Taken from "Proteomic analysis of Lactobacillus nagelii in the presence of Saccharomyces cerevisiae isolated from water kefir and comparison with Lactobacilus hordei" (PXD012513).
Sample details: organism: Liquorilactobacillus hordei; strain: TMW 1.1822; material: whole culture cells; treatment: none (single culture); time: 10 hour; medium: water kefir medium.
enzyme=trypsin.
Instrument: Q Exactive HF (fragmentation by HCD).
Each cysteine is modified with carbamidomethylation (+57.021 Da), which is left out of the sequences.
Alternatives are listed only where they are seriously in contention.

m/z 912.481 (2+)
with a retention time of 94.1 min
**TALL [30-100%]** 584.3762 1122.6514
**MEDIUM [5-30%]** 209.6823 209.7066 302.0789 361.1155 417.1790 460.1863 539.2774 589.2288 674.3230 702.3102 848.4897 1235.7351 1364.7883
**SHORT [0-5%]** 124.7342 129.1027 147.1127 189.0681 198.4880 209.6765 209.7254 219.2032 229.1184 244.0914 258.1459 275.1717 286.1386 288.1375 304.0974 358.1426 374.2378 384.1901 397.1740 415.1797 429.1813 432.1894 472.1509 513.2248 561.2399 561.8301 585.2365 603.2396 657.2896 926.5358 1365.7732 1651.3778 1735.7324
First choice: GDMGVEIPVENVPLVQK, confident
Elemental formula: C80H134N20O26S | Calculated mass: 1822.9499 Da | Cleavages seen: 10 of 16 | From protein: Pyruvate kinase (BSQ49_06445, A0A3Q8CXL4) | Observed mass: 1822.947 Da | Order not fixed by the main ion series: G1-M3, P8-V9, E10-V12, P13-L14
Peak assignments: {"129.1027": "y1-H2O+", "147.1127": "y1+", "189.0681": "int(MG)", "229.1184": "int(VE)", "244.0914": "int(EN)", "258.1459": "y2-NH3+", "275.1717": "y2+", "286.1386": "int(GVE)", "288.1375": "int(MGV)", "304.0974": "b3+", "361.1155": "b4+", "374.2378": "y3+", "417.1790": "int(MGVE)", "432.1894": "a5+", "460.1863": "b5+", "561.8301": "y10++", "584.3762": "y5+", "589.2288": "b6+", "702.3102": "b7+", "926.5358": "y8+", "1122.6514": "y10+", "1235.7351": "y11+", "1364.7883": "y12+"}